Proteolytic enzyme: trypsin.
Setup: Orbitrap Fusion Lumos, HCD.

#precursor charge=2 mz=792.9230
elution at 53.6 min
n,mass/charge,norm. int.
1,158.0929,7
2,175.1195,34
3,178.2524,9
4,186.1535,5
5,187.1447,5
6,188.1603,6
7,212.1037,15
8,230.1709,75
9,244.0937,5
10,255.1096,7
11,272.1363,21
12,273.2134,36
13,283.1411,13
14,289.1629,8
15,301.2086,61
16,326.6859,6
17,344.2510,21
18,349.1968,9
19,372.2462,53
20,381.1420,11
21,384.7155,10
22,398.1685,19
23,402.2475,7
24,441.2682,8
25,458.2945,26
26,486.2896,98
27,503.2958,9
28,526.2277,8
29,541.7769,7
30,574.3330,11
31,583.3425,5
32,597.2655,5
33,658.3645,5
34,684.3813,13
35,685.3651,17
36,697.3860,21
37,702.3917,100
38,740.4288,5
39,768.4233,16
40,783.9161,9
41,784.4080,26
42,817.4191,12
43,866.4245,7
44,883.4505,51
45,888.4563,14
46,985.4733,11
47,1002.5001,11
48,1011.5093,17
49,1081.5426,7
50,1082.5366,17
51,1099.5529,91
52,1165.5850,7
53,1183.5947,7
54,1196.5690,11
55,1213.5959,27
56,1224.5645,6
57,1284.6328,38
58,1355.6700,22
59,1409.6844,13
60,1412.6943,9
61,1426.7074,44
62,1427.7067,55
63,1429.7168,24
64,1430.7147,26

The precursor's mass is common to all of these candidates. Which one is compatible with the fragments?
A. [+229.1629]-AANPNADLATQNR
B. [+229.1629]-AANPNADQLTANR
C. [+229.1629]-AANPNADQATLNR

Selected: C, [+229.1629]-AANPNADQATLNR.

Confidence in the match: very high
Assignments:
- y6, 702.39
- b3, 486.29
- y10, 1099.55
- tag ion, 230.17
- b1, 301.21
- b2, 372.25
- b7, 883.45
- y12, 1284.63
- a1, 273.21
- y1, 175.12
- y11, 1213.60
- a3, 458.29
- prec-NH3++, 784.41
- a2, 344.25
- y2-NH3, 272.14
- b5, 697.39
- int(PNAD), 398.17
- y6-NH3, 685.37
- b8, 1011.51
- b6, 768.42
- int(NP), 212.10
- y8, 888.46
- int(ANP), 283.14
- y6-H2O, 684.38
- y7, 817.42
- y5, 574.33
- y11-NH3, 1196.57
- y9, 1002.50
- y9-NH3, 985.47
- y4, 503.30
- prec-H2O++, 783.92
- y2, 289.16
- int(PNADQ), 526.23
- b10-H2O, 1165.59
- y3, 402.25
- b7-NH3, 866.42
- y10-H2O, 1081.54
- b10, 1183.59
- y1-NH3, 158.09
- b4, 583.34
- a6, 740.43
- int(DQ), 244.09
- int(PNADQA), 597.27